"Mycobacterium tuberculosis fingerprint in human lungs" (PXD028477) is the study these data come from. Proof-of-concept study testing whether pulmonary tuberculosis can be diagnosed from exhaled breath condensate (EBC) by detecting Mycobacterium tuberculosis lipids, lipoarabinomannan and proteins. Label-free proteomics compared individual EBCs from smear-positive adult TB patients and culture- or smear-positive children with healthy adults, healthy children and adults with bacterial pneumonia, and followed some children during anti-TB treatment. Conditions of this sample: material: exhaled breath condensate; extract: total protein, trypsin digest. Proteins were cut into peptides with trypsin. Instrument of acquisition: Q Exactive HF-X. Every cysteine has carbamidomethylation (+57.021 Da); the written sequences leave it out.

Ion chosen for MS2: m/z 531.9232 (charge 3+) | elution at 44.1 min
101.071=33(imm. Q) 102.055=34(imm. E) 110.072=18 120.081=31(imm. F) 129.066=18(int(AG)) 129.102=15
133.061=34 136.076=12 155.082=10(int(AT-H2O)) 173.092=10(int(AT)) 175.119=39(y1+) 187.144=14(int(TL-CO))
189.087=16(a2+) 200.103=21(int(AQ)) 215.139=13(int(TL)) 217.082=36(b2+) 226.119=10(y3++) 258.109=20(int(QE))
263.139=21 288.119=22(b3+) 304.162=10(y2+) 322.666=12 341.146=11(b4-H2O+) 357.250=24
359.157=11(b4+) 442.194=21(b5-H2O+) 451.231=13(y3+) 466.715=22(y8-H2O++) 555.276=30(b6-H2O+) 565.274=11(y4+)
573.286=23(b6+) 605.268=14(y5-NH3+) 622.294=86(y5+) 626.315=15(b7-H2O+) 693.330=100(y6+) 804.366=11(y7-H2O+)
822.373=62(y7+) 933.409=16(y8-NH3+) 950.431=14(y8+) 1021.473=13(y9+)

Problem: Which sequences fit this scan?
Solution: TDAATLAQEAGNFER (99%)

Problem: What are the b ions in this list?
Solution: b2, b3, b4 and b6.

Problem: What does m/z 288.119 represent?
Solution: Assignment for m/z 288.119: b3+, i.e. the first 3 residues (TDA), charge 1+.

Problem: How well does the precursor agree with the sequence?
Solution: Calculated m/z 531.9216 implies an error of +2.9 ppm.